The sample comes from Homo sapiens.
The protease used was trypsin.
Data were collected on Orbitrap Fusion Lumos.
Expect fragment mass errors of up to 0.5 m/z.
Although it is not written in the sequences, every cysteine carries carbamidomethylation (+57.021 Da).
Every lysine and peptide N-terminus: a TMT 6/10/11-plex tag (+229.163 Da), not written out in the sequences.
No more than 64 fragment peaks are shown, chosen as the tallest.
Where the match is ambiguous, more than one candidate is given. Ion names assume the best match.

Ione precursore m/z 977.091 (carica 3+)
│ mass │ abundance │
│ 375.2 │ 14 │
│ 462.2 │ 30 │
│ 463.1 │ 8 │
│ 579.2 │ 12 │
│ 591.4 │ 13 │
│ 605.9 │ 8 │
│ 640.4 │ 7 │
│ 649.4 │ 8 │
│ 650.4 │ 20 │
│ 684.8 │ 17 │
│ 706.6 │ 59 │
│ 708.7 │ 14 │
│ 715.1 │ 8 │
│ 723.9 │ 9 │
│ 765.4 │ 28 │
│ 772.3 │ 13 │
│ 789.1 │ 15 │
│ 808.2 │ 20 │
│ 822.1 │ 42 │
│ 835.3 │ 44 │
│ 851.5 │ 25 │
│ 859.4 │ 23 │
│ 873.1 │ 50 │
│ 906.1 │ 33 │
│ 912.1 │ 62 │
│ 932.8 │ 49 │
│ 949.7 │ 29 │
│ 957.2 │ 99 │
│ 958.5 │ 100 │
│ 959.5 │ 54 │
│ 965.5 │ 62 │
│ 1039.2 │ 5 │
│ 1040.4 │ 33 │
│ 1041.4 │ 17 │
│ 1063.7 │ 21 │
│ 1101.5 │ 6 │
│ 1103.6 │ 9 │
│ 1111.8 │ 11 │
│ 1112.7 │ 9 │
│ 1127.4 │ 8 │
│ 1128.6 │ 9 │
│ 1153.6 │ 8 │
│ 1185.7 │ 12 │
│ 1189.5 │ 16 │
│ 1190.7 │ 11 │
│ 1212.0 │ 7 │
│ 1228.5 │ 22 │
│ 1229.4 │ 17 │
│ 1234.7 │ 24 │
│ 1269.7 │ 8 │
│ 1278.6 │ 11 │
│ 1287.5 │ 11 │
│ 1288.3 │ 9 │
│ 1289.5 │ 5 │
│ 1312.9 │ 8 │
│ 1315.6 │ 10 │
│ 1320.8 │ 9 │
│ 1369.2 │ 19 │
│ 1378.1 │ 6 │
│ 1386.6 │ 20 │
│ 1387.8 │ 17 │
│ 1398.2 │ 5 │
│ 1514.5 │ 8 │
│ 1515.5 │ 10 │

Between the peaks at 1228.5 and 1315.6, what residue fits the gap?
The observed gap, 87.1, agrees with the residue mass of serine (S), 87.0.

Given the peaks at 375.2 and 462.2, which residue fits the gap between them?
Gap of 87.0 observed, consistent with residue mass 87.0 for serine (S).

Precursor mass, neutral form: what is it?
In daltons, 2928.251, from (m/z − 1.00728) × 3.

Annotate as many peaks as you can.
y3 +SLR 375.2
y4 +S 462.2
y5 +E 591.4
y6 +D 706.6
y7 +E 835.3
y11 1287.5
y12 2+ +Q 708.7
y13 2+ +Q 772.3
y14 2+ +A 808.2
y15 2+ +S 851.5
b3 +DAY 579.2
b4 +A 650.4
b5 +D 765.4
b7 +FQ 1040.4
b8 +S 1127.4
b9 +T 1228.5
b10 +S 1315.6
b11 +A 1386.6
b12 +Q 1514.5
b13 2+ +Q 822.1
b20 2+ 1234.7
b23 2+ +SSL 1378.1
y11-H3PO4 1189.5
b18-H2O 2+ 1103.6
b20-H3PO4 2+ 1185.7
b23-H2O 2+ 1369.2
b18-H3PO4 2+ or y9 1063.7
y4 isotope 463.1
b7 isotope 1041.4
b9 isotope 1229.4
y11 isotope 1288.3
b11 isotope 1387.8

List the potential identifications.
1. DAYADFQSTSAQQGS[Phospho]DLEDESSLR	99%

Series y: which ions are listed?
y3, y4, y5, y6, y7, y11, y12, y13, y14 and y15.

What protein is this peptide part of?
Patatin-like phospholipase domain-containing protein 7 (PNPLA7, Q6ZV29), residues 1274 to 1297.